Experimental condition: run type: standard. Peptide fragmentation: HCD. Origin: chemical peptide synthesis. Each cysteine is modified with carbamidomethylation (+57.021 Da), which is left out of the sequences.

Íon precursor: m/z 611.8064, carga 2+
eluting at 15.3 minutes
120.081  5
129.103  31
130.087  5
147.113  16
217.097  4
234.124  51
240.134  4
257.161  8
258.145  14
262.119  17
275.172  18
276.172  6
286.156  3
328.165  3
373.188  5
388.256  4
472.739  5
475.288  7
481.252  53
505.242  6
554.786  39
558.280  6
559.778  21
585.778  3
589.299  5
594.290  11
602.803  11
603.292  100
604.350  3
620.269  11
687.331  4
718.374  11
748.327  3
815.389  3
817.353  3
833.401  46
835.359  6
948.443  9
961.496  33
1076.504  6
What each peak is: 147.113 [y1 +K], 275.172 [y2 +Q], 388.256 [y3 +I], 475.288 [y4 +S], 718.374 [y6 +DQ], 833.401 [y7 +D], 961.496 [y8 +K], 481.252 [y8^2], 554.786 [y9^2 +F], 262.119 [b2 +NF], 505.242 [b4 +KD], 620.269 [b5 +D], 748.327 [b6 +Q], 835.359 [b7 +S], 948.443 [b8 +I], 1076.504 [b9 +Q], 129.103 [y1-18], 130.087 [y1-17], 257.161 [y2-18], 258.145 [y2-17], 815.389 [y7-18], 472.739 [y8-17^2], 373.188 [b3-17], 817.353 [b7-18], 234.124 [a2], 602.803 [precursor-18^2], 603.292 [precursor-17^2], 276.172 [FK internal], 120.081 [imm. F]
Possible sequences:
1. NFKDDQSIQK 0.99
Chemical formula: C52H83N15O19
Precursor neutral mass: 1221.598 Da